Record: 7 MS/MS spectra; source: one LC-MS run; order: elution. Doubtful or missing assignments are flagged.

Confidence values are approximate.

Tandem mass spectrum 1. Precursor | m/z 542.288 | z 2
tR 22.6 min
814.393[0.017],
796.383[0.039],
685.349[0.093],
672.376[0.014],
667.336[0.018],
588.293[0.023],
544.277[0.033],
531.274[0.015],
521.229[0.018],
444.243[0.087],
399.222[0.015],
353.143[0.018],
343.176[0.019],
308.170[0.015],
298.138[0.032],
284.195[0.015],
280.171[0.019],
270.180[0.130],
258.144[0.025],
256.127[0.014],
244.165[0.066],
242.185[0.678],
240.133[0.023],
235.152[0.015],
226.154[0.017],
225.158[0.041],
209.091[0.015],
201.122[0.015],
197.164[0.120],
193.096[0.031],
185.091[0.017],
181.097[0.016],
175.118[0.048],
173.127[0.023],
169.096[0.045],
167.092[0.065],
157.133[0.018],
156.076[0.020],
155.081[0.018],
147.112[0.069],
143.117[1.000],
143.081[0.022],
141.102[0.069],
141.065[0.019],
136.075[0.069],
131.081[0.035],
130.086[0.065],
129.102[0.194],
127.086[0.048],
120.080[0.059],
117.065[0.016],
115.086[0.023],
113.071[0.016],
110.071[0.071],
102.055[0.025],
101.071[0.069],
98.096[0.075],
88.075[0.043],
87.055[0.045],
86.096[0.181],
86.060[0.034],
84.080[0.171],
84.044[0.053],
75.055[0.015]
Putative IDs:
1) (cam)-LVEPGSPAEK	0.70
Fragment ions:
- imm(E-H2O), 84.04
- imm(K-NH3), 84.08
- imm(L/I), 86.10
- imm(E), 102.06
- internal-PG-CO, 127.09
- y1-H2O, 129.10
- y1-NH3, 130.09
- internal-PA-CO, 141.10
- a1, 143.12
- y1, 147.11
- internal-PG, 155.08
- internal-PA, 169.10
- internal-SP, 185.09
- a2, 242.19
- internal-SPA, 256.13
- y2-H2O, 258.14
- b2, 270.18
- internal-PAE, 298.14
- y7^2+, 343.18
- b3, 399.22
- y4, 444.24
- y5, 531.27
- y6, 588.29
- y7-H2O, 667.34
- y7, 685.35
- y8-H2O, 796.38
- y8, 814.39

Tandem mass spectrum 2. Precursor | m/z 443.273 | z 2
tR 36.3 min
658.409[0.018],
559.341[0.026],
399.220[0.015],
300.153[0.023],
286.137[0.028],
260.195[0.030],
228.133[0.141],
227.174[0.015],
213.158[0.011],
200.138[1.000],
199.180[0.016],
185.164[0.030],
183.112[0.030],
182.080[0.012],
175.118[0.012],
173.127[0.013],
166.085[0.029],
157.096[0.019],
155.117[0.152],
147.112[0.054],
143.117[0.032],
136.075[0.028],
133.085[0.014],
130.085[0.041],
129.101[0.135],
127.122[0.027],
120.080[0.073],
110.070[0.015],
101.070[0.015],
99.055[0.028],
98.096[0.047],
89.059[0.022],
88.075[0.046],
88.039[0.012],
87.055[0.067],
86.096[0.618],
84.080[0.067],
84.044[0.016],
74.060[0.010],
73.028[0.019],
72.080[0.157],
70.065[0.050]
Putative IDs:
1) (cam)-GLVGEIIK	0.50
Fragment ions:
- imm(V), 72.08
- imm(E-H2O), 84.04
- imm(K-NH3), 84.08
- imm(L/I), 86.10
- a1, 87.06
- y1-H2O, 129.10
- y1-NH3, 130.09
- y1, 147.11
- internal-VG, 157.10
- internal-LV-CO, 185.16
- internal-II-CO, 199.18
- a2, 200.14
- internal-LV, 213.16
- internal-II, 227.17
- b2, 228.13
- y2, 260.20
- internal-VGE, 286.14
- internal-GEI, 300.15
- internal-LVGE, 399.22
- y5, 559.34
- y6, 658.41

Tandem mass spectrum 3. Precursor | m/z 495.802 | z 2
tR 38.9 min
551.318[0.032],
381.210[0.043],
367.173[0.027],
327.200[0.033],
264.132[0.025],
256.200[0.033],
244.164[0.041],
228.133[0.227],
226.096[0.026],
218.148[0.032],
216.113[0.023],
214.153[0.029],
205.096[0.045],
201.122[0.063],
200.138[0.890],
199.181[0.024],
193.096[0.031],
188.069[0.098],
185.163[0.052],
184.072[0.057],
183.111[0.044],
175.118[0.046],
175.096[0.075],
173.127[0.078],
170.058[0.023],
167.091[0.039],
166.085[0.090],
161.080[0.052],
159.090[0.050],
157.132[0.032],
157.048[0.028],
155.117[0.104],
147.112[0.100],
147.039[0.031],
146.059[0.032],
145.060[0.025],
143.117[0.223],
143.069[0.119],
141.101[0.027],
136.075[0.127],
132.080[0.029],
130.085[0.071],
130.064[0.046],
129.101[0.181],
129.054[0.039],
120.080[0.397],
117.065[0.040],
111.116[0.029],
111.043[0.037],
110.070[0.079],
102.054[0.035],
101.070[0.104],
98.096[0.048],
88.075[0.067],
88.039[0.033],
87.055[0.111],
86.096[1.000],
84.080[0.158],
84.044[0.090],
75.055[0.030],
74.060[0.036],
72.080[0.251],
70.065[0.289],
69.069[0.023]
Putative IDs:
1) (cam)-GLVLGIYAK	0.70
Fragment ions:
- imm(V), 72.08
- imm(K-NH3), 84.08
- imm(L/I), 86.10
- a1, 87.06
- y1-H2O, 129.10
- y1-NH3, 130.09
- imm(Y), 136.08
- y1, 147.11
- a2, 200.14
- y2-NH3, 201.12
- y2, 218.15
- b2, 228.13
- b3, 327.20
- y3, 381.21
- y5, 551.32

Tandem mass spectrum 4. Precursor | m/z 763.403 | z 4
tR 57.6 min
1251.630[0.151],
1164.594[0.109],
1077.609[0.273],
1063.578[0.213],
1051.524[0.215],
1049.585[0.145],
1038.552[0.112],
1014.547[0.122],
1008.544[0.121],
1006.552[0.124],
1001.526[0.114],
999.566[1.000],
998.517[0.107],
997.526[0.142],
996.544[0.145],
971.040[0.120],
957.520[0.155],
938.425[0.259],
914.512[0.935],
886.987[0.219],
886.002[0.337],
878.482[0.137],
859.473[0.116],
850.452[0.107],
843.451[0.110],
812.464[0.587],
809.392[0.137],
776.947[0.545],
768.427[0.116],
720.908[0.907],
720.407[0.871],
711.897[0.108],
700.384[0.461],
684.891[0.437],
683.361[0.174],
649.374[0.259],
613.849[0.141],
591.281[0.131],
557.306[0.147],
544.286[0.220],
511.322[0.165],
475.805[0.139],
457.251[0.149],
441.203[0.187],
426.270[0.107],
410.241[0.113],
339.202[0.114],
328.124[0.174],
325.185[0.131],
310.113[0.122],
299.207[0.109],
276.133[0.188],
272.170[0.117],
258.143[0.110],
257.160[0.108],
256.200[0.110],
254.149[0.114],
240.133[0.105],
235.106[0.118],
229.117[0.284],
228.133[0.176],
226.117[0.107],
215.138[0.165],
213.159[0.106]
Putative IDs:
1) LDAGSFGTM(ox)GVGLGFAIAAALVAKDRSPGQR with an M+1 precursor	0.99
Fragment ions:
- internal-LV, 213.16
- internal-GLG, 228.13
- b2, 229.12
- internal-SF, 235.11
- internal-GFA, 276.13
- internal-VAK, 299.21
- y4, 457.25
- y5, 544.29
- y10^2+, 557.31
- b6, 591.28
- y11^2+, 613.85
- y12^2+, 649.37
- y6-NH3, 683.36
- y13^2+, 684.89
- y6, 700.38
- y14-NH3^2+, 711.90
- y14^2+, 720.41
- y14^2+ isotope, 720.91
- y15-NH3^2+, 768.43
- y15^2+, 776.95
- y16^2+, 812.46
- y17^2+, 886.00
- y18^2+, 914.51
- y19^2+, 971.04
- y9-H2O, 996.54
- y9-NH3, 997.53
- y20^2+, 999.57
- y9, 1014.55
- y22^2+, 1077.61

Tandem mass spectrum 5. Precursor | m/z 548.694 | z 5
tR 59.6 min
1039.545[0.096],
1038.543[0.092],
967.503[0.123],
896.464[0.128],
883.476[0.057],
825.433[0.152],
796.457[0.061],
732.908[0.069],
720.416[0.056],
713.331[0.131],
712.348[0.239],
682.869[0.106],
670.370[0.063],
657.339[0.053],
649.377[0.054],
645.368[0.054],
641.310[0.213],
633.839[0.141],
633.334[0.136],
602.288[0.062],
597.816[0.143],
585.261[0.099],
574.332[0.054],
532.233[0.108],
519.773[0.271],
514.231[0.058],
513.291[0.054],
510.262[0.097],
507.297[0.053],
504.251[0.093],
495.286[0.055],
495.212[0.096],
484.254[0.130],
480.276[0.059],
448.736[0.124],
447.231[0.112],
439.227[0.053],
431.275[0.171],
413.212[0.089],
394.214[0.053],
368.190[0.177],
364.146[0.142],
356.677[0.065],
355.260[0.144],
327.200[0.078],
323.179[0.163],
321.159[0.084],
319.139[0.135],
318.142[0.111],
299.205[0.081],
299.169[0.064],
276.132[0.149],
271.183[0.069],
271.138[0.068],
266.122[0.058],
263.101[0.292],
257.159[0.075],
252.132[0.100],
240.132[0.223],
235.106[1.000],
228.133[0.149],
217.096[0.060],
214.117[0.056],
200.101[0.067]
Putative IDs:
1) DFTPAAQAAFQKVVAGVAAALAH(cam)KYH	0.70
Fragment ions:
- internal-AQ, 200.10
- internal-AAA, 214.12
- internal-VAG, 228.13
- a2, 235.11
- internal-PAA, 240.13
- internal-QK, 257.16
- b2, 263.10
- internal-AH(cam), 266.12
- internal-AAQ, 271.14
- internal-FQ, 276.13
- internal-AGVA, 299.17
- y2, 319.14
- y4^2+, 321.16
- internal-H(cam)K, 323.18
- internal-VVAG, 327.20
- y5^2+, 356.68
- b3, 364.15
- internal-PAAQ, 368.19
- internal-AH(cam)K, 394.21
- y6^2+, 413.21
- internal-PAAQA, 439.23
- y3, 447.23
- y7^2+, 448.74
- y8^2+, 484.25
- internal-LAH(cam)K, 507.30
- internal-PAAQAA, 510.26
- b5-H2O, 514.23
- y9^2+, 519.77
- b5, 532.23
- b6-H2O, 585.26
- y11^2+, 597.82
- y12^2+, 633.33
- y12^2+ isotope, 633.84
- y4, 641.31
- y19^3+, 670.37
- y13^2+, 682.87
- y5, 712.35
- b7-H2O, 713.33
- y15^2+, 796.46
- y6, 825.43
- y7, 896.46
- y8, 967.50
- y9, 1038.54
- y9 isotope, 1039.55

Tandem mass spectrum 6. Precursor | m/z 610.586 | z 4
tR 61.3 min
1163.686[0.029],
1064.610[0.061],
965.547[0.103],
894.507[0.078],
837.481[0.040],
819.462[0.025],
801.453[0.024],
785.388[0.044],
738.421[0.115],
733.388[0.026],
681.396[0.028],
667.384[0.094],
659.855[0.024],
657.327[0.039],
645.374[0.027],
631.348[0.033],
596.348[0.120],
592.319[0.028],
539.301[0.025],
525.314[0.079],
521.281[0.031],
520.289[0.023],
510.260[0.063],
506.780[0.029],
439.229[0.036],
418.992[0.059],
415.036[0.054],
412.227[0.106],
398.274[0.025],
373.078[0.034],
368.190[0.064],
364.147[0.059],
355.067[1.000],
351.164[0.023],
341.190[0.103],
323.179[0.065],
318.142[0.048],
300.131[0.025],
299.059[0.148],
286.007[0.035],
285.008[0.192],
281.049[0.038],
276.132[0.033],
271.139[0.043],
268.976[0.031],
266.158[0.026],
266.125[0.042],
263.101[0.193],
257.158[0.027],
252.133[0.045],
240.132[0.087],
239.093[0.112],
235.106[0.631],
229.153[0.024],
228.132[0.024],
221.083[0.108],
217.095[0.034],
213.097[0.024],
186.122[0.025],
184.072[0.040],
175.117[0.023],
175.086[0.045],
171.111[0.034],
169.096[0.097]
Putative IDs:
1) DFTPAAQAAFQKVVAGVAAALAH(cam)K	0.75
Fragment ions:
- internal-VAG, 228.13
- a2, 235.11
- internal-PAA, 240.13
- b2, 263.10
- internal-AAQ, 271.14
- y2-H2O, 323.18
- y2, 341.19
- b3, 364.15
- internal-PAAQ, 368.19
- internal-KVVA, 398.27
- y3, 412.23
- internal-PAAQA, 439.23
- internal-PAAQAA, 510.26
- y4, 525.31
- y5, 596.35
- y6, 667.38
- y7, 738.42
- y16^2+, 819.46
- y8, 837.48
- y9, 894.51
- y10, 965.55
- y11, 1064.61
- y12, 1163.69

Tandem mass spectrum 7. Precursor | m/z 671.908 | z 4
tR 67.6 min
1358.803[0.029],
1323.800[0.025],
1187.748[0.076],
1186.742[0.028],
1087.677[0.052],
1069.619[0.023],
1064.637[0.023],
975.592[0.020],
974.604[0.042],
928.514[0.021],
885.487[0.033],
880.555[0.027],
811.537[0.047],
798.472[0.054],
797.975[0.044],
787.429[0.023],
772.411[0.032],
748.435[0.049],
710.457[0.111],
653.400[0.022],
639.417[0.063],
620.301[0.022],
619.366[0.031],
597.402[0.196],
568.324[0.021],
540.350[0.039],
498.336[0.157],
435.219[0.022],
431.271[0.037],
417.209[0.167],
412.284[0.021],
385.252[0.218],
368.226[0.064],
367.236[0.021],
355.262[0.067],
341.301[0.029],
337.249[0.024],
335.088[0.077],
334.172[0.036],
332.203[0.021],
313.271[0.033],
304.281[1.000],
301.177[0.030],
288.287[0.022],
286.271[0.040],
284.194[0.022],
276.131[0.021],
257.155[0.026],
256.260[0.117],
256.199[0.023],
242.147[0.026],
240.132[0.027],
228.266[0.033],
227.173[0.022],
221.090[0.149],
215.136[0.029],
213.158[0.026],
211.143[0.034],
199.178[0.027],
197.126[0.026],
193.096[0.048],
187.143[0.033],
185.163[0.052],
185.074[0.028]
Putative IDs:
1) KQLGLVALGFAFLHVIYTLVIPIR with an M+3 precursor	0.90
Fragment ions:
- b2-NH3, 240.13
- internal-ALG, 242.15
- b2, 257.16
- internal-GFA, 276.13
- internal-LGL, 284.19
- y3-NH3, 368.23
- y3, 385.25
- y4, 498.34
- b5, 540.35
- y5, 597.40
- b6, 639.42
- y11-H2O^2+, 653.40
- b7, 710.46
- b14^2+, 748.44
- b15^2+, 797.98
- b15^2+ isotope, 798.47
- y7, 811.54
- b9, 880.56
- y8, 974.60
- y9, 1087.68
- y10, 1186.74
- y10 isotope, 1187.75
- y11, 1323.80
- b13, 1358.80

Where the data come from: Peptides were generated by digestion with trypsin. Acquired with HCD fragmentation.